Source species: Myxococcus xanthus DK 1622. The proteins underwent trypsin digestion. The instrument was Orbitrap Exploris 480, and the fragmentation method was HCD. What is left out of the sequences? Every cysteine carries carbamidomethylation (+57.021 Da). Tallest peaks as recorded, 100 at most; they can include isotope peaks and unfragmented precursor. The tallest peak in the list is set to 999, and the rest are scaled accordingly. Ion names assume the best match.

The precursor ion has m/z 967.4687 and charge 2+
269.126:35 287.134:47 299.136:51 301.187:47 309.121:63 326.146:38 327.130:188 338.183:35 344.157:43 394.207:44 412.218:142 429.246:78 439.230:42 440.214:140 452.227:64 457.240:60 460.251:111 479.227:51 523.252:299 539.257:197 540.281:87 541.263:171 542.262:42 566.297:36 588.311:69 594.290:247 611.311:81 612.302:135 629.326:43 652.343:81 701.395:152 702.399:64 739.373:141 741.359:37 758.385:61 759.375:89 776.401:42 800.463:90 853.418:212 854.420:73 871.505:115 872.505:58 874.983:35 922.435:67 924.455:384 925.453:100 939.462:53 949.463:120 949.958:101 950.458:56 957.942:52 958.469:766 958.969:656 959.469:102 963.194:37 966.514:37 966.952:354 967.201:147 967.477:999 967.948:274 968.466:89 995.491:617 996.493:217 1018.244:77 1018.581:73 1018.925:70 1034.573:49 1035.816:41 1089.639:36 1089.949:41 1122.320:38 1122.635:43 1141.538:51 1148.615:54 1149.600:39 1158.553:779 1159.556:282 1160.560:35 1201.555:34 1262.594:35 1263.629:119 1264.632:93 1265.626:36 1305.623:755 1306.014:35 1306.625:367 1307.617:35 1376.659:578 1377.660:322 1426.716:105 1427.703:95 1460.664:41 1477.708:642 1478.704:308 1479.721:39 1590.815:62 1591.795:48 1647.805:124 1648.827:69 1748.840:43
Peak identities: y2 338.18, y3 452.23, y4 539.26, y5 652.34, y6 739.37, y7 853.42, y8 924.46, y9 995.49, y10 1158.55, y11 1305.62, y12 1376.66, y13 1477.71, y15 1647.81, b3 287.13, b4 344.16, b5 457.24, b7 629.33, b8 776.40, b9 939.46, y10-NH3 1141.54, b3-H2O 269.13, b4-H2O 326.15, b4-NH3 327.13, b5-H2O 439.23, b5-NH3 440.21, b6-H2O 540.28, b6-NH3 541.26, b7-H2O 611.31, b7-NH3 612.30, b8-H2O 758.39, b8-NH3 759.38, b9-NH3 922.44, a5 429.25, p-H2O 2+ 958.47, p 2+ 967.48, b6-NH3 isotope 542.26, y7 isotope 854.42, y8 isotope 925.45, p-H2O 2+ isotope 958.97, p-H2O 2+ 2nd isotope 959.47, y9 isotope 996.49, y10 isotope 1159.56, y10 2nd isotope 1160.56, y11 isotope 1306.63, y12 isotope 1377.66, y13 isotope 1478.70
Best candidate: QGTGLTAFYAANSLSNYR
Assignment confidence: 90%
Molecular formula: C85H128N24O28
Intensity explained: 70%
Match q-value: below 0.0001
Protein's organism: Myxococcus xanthus
Order not shown by the fragments: Q1-T3, Y17-R18